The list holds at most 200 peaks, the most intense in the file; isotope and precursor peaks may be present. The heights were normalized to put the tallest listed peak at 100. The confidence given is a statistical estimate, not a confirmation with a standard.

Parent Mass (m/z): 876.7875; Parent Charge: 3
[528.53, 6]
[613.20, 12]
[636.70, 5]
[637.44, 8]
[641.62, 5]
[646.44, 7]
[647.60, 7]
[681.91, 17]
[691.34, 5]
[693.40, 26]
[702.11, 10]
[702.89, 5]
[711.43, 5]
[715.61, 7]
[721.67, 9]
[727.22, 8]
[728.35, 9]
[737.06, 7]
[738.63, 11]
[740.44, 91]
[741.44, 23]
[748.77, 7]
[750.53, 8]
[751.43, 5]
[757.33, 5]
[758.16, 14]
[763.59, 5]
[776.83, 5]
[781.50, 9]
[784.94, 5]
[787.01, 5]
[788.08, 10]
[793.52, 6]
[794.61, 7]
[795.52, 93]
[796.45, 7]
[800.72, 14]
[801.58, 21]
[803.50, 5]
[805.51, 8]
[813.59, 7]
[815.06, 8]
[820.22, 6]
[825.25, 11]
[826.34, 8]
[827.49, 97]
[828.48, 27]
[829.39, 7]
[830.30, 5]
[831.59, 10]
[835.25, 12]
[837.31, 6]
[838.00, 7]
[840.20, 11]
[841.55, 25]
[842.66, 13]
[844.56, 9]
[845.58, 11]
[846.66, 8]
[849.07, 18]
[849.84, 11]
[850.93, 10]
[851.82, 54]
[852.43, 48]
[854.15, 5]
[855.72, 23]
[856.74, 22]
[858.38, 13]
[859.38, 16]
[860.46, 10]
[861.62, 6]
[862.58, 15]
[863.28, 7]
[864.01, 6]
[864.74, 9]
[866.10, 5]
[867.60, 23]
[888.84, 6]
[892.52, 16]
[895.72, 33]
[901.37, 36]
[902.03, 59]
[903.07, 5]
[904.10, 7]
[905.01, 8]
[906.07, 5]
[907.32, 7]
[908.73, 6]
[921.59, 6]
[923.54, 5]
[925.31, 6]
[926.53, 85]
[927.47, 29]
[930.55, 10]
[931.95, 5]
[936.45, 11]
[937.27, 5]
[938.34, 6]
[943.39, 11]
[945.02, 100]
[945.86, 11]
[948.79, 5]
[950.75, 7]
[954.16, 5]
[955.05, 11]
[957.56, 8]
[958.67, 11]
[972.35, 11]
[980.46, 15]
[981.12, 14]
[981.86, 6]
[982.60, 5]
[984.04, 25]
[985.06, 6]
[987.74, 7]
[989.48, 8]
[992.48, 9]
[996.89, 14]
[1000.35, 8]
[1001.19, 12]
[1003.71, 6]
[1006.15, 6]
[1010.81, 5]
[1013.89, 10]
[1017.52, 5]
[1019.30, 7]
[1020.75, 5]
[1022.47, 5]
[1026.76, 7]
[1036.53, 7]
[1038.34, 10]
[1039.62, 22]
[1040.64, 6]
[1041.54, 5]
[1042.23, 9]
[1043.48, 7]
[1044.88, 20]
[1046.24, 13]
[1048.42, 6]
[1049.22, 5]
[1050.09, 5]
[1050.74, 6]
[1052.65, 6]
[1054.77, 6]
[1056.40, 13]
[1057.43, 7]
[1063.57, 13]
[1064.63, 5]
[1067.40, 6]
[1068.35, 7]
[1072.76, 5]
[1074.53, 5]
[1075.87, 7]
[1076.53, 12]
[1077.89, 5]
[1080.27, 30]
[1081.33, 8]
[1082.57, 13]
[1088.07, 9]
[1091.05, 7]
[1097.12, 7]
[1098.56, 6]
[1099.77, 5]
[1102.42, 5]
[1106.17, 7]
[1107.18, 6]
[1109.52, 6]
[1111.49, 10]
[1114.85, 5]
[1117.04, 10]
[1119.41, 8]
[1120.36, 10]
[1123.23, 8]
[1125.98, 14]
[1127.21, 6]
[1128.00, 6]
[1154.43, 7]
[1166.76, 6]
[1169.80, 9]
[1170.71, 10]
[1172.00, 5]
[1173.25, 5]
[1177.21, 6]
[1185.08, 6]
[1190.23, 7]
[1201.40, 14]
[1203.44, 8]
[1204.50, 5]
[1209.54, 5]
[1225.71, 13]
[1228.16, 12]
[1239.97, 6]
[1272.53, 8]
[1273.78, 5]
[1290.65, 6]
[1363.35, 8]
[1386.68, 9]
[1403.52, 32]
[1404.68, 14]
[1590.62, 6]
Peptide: NLPQDC[+57.0215]DNVFSIWLVSPLLELR
Conf.: very high
Modifications: carbamidomethylation on C6; Calculated mass: 2627.3418 Da; Mass error: -0.4 ppm; Matched intensity: 33%; Cleavages seen: 8 of 21
Identified fragments:
693.40 b(12)-H2O^2
728.35 b(6)
740.44 y(6)
741.44 y(6) iso1
795.52 b(13)^2
825.25 b(7)-H2O
827.49 y(7)
828.48 y(7) iso1
851.82 b(14)^2
892.52 b(15)-H2O^2
901.37 b(15)^2
926.53 y(8)
927.47 y(8) iso1
945.02 b(16)^2
1039.62 y(9)
1040.64 y(9) iso1
1056.40 b(9)
1057.43 b(9) iso1
1203.44 b(10)
1204.50 b(10) iso1
1225.71 y(10)
1403.52 b(12)
1404.68 b(12) iso1

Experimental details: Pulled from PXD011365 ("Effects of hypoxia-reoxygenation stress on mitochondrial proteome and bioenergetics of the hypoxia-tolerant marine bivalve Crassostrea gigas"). Source species: Magallana gigas. Conditions of this sample: material: gill mitochondria; extract: phosphoprotein-enriched mitochondrial proteins. Protease for the digest: trypsin. Low-resolution MS/MS; allow 0.5 m/z on fragment masses.